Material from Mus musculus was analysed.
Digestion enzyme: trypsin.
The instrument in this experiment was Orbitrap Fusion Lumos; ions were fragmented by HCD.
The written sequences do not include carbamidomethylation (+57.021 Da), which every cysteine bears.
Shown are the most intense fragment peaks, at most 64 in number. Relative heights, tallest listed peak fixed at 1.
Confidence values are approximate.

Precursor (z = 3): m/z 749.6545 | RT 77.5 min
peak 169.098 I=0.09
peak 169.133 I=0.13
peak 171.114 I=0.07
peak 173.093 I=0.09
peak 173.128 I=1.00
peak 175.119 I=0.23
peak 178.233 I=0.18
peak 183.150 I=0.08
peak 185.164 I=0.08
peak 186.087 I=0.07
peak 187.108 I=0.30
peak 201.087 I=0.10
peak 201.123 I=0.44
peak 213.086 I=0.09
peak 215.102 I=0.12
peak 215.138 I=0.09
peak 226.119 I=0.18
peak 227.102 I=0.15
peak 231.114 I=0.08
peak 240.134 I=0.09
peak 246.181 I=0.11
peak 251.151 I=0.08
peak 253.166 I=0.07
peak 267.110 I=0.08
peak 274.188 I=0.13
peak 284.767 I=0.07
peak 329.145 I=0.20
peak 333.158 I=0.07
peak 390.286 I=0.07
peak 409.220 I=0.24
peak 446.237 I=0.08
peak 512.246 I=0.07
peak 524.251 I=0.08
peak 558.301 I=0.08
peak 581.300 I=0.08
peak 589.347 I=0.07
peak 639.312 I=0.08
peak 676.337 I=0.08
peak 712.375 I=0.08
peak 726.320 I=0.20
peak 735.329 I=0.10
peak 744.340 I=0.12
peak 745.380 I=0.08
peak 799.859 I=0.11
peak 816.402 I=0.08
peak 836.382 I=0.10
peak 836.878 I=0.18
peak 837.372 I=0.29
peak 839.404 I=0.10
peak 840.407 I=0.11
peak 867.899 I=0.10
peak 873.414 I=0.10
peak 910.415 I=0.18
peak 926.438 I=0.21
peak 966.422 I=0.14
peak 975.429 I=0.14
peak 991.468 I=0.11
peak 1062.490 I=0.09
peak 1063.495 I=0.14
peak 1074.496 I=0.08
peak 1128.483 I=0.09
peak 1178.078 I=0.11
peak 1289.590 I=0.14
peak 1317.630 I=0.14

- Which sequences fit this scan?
  SIEFGQES[+79.9663]PEHSLAMDFSR
Confidence: 99%

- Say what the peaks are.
  175.119 → y1
409.220 → y3
524.251 → y4
726.320 → y6
839.404 → y7
926.438 → y8
1063.495 → y9
1289.590 → y11
201.123 → b2
744.340 → y13-H3PO4²⁺
836.878 → y15-H3PO4²⁺
910.415 → y16-H3PO4²⁺
173.128 → a2
333.158 → int(FGQ)
837.372 → y15-H3PO4²⁺ M+1
840.407 → y7 M+1

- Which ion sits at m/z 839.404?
  The peak at m/z 839.404 belongs to y7, i.e. the last 7 residues (LAMDFSR), charge 1+.

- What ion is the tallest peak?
  m/z 173.128 represents a2, namely the first 2 residues (SI), charge 1+, minus CO.

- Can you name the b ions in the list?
  b2.

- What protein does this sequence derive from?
  Microtubule-associated protein 1B (Map1b, P14873), residues 1642 to 1660.